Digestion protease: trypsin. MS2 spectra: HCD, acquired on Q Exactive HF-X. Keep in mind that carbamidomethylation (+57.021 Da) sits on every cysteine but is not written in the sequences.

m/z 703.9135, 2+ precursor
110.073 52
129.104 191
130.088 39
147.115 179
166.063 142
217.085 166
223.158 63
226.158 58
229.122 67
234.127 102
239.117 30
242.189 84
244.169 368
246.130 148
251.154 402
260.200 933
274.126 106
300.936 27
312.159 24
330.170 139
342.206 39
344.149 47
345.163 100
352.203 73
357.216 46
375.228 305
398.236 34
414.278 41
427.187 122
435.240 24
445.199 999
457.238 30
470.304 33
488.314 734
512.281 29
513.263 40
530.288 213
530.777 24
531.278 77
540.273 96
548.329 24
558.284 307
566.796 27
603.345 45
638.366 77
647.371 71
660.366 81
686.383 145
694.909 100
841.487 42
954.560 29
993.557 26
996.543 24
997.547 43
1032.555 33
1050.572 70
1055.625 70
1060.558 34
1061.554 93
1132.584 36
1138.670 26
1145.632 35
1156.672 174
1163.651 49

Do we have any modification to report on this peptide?
Negative.

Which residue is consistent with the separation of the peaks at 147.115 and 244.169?
Observed difference: 97.054. Matching residue: proline (P). Residue mass: 97.053.

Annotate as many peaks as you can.
147.115  y1
244.169  y2
414.278  y4
841.487  y8
1055.625  y10
1156.672  y11
647.371  y12^2
251.154  b2
352.203  b3
993.557  b9
1050.572  b10
1163.651  b11
129.104  y1-H2O
130.088  y1-NH3
226.158  y2-H2O
1138.670  y11-H2O
638.366  y12-H2O^2
435.240  b4-H2O
548.329  b5-H2O
1032.555  b10-H2O
223.158  a2
694.909  precursor-H2O^2
110.073  imm. H

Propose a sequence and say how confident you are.
1. IHTTLAEQVGIPK (near certain, 99%)

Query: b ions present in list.
b2, b3, b9, b10 and b11.

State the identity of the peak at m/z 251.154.
You are looking at b2 at m/z 251.154, which corresponds to the first 2 residues (IH), charge 1+.

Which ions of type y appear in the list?
y1, y2, y4, y8, y10, y11 and y12.

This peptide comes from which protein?
Ribonuclease J (rnj, A0A2R8A0Y3, Carnobacterium divergens), residues 399 to 411.